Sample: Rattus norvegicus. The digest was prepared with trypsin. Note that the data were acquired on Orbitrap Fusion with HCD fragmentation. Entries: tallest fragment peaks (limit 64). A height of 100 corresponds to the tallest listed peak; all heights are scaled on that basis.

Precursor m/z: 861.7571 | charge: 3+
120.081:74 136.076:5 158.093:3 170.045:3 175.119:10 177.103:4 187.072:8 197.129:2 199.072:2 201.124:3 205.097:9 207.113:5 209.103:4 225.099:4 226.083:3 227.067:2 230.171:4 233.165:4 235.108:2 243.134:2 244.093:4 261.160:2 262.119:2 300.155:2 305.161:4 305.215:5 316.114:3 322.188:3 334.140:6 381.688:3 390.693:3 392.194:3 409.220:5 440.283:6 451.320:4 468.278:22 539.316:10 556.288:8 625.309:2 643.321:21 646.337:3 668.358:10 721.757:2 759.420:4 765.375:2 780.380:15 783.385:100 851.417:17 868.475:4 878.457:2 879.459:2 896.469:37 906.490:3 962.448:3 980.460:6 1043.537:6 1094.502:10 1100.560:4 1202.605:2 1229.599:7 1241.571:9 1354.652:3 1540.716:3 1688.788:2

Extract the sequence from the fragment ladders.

The uncharged mass of the precursor at m/z 861.7571 (3+) is 2582.249 Da.

With water plus a proton (19.018) as the starting point, the y ladder from the C-terminus reads:
y1 175.119: +156.101 = R
y2 322.188: +147.069 = F
y3 409.220: +87.032 = S
y4 556.288: +147.068 = F
y5 643.321: +87.033 = S
y6 780.380: +137.059 = H
y7 851.417: +71.037 = A
y8 980.460: +129.043 = E
y9 1094.502: +114.042 = N
y10 1241.571: +147.069 = F
y11 1354.652: +113.081 = L/I
y ion 1540.716: +186.064 = a gap (could be W, or A + D, or E + G, in either order)
Gap between the last y ion and the whole peptide (MH+): 1042.54 = a stretch that the mass alone does not identify

b ions in order from the N-terminus, measured from a proton (1.007):
b1 468.278: +467.271 = Y with the terminal +304.21
b2 539.316: +71.038 = A
b3 668.358: +129.042 = E
b4 783.385: +115.027 = D
b5 896.469: +113.084 = L/I
b6 1043.537: +147.068 = F
b7 1100.560: +57.023 = G
b8 1229.599: +129.039 = E

The assignment is [TMTpro]-YAEDIFGELFNEAHSFSFR, and calculation gives its mass as 2582.240 Da. The mass differences alone cannot distinguish L from I.

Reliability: near certain
Interpreted peaks:
imm(F): 120.08
imm(Y): 136.08
y(1)-NH3: 158.09
y(1): 175.12
int(FG-CO): 177.10
int(GE): 187.07
int(FG): 205.10
int(SF-CO): 207.11
int(AH): 209.10
int(HS): 225.10
int(NE-H2O): 226.08
int(IF-CO): 233.17
int(SF): 235.11
int(EL): 243.13
int(NE): 244.09
int(IF): 261.16
int(FN): 262.12
int(GEL): 300.16
y(2)-NH3: 305.16
intact tag: 305.22
int(AED): 316.11
y(2): 322.19
int(FGE): 334.14
y(6)-H2O 2+: 381.69
y(6) 2+: 390.69
y(3)-NH3: 392.19
y(3): 409.22
a(1): 440.28
b(1): 468.28
b(2): 539.32
y(4): 556.29
y(5)-H2O: 625.31
y(5): 643.32
b(3): 668.36
b(4)-H2O: 765.38
y(6): 780.38
b(4): 783.39
y(7): 851.42
a(5): 868.48
b(5)-H2O: 878.46
b(5)-H2O isotope: 879.46
b(5): 896.47
y(8)-H2O: 962.45
y(8): 980.46
b(6): 1043.54
y(9): 1094.50
b(7): 1100.56
b(8): 1229.60
y(10): 1241.57
y(11): 1354.65
y(13): 1540.72